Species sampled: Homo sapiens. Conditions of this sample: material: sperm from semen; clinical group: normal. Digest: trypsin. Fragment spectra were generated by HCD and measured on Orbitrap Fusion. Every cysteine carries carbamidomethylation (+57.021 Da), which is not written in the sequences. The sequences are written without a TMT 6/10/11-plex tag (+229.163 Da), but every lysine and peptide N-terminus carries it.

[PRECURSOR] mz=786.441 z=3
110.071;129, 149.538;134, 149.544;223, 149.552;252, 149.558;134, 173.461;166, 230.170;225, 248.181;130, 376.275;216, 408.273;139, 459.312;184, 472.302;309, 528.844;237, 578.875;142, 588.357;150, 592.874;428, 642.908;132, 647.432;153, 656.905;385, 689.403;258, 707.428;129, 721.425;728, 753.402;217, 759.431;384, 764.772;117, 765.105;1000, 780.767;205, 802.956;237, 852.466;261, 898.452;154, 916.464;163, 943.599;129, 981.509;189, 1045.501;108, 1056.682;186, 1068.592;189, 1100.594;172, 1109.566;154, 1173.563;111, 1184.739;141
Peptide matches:
1) KVEQLQQEYTEM[Oxidation]K (confidence 99%)
PTMs: oxidation on M12
Calculated monoisotopic mass: 2356.2917 Da
Cleavages seen: 8 of 12
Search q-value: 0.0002
Species: Homo sapiens
Neutral mass: 2356.301 Da
Assignments:
110.071;129 (unknown), 149.538;134 (unknown), 149.544;223 (unknown), 149.552;252 (unknown), 149.558;134 (unknown), 173.461;166 (unknown), 230.170;225 (whole tag), 248.181;130 (unknown), 376.275;216 (y1), 408.273;139 (b3²⁺), 459.312;184 (y2-CH4SO), 472.302;309 (b4²⁺), 528.844;237 (b5²⁺), 578.875;142 (unknown), 588.357;150 (y3-CH4SO), 592.874;428 (b6²⁺), 642.908;132 (unknown), 647.432;153 (unknown), 656.905;385 (b7²⁺), 689.403;258 (y4-CH4SO), 707.428;129 (unknown), 721.425;728 (b8²⁺), 753.402;217 (y4), 759.431;384 (unknown), 764.772;117 (unknown), 765.105;1000 (precursor-CH4SO³⁺), 780.767;205 (precursor-NH3³⁺), 802.956;237 (b9²⁺), 852.466;261 (y5-CH4SO), 898.452;154 (y5-H2O), 916.464;163 (y5), 943.599;129 (b4), 981.509;189 (y6-CH4SO), 1045.501;108 (y6), 1056.682;186 (b5), 1068.592;189 (unknown), 1100.594;172 (unknown), 1109.566;154 (y7-CH4SO), 1173.563;111 (y7), 1184.739;141 (b6)